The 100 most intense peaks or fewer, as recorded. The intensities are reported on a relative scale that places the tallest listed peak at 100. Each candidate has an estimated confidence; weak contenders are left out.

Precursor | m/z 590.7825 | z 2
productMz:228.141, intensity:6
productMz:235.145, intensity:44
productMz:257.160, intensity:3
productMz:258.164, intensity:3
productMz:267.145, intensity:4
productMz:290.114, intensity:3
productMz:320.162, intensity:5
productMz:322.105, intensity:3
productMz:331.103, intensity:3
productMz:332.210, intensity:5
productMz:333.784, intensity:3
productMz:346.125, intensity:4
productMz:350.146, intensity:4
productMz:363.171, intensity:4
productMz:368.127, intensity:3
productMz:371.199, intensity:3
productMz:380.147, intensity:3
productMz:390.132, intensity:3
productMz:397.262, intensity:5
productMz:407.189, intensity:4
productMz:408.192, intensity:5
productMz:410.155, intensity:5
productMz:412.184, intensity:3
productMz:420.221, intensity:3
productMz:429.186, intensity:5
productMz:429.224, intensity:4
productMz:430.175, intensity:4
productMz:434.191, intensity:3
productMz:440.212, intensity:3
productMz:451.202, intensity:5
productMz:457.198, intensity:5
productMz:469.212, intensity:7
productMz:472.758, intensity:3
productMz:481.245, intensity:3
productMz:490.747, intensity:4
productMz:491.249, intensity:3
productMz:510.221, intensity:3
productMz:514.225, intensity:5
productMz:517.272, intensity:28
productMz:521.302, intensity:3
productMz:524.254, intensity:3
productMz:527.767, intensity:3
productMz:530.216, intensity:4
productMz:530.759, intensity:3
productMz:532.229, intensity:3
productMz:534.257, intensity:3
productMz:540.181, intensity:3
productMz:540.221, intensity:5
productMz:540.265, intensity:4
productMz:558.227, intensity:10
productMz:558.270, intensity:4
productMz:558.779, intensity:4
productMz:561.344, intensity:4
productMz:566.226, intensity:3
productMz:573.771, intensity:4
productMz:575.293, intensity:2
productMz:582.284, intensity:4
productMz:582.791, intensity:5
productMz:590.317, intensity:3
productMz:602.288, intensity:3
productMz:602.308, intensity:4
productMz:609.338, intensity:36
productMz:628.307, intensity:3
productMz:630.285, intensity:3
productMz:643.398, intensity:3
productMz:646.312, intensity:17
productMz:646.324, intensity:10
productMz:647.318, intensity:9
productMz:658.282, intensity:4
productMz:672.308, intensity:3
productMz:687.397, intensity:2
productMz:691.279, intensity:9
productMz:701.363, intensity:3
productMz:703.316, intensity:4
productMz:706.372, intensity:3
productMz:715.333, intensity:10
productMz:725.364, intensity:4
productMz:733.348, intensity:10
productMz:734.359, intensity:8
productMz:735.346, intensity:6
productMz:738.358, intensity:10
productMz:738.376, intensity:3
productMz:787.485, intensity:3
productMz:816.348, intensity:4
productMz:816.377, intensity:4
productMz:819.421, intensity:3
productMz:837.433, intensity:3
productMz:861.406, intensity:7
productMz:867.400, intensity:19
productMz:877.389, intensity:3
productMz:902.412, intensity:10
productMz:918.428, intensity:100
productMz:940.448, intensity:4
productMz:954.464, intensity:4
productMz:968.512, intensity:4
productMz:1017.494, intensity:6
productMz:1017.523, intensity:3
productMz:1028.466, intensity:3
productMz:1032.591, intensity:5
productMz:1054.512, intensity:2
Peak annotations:
517.272,y4
646.312,y5 +E
733.348,y6 +S
861.406,y7 +Q
918.428,y8 +G
1017.494,y9 +V
320.162,b3 +YVG
257.160,y2-NH3
371.199,y3-NH3
628.307,y5-H2O
715.333,y6-H2O
451.202,y8-NH3(2+)
235.145,a2
346.125,internal-SEE
647.318,y5 13C
Putative peptide: YVGQSEENVR
Estimated confidence: 0.99
Modified residues: none
Elemental formula: C49H77N15O19
Calculated monoisotopic mass: 1179.5520 Da
Matched intensity: 39%
Bonds covered: 6 of 9
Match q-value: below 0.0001
Protein: Vesicular-fusion protein sec18 (sec18, Q9P7Q4)
Location: 345-354
Taxon: Schizosaccharomyces pombe
Precursor neutral mass: 1179.550 Da

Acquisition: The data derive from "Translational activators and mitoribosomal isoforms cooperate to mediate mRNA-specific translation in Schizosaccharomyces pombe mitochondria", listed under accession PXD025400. Sample source (organism): Schizosaccharomyces pombe 927. Anti-cMyc immunoprecipitation from mitochondria (Mg2+), short SDS-PAGE migration, Coomassie staining, in-gel trypsin digestion; nanoElute C18 Aurora column 100 min gradient, timsTOF Pro PASEF DDA, m/z 100-1700. Experimental condition: material: mitochondria; extract: anti-cMyc immunoprecipitate. The proteins underwent trypsin digestion. Instrument: timsTOF Pro.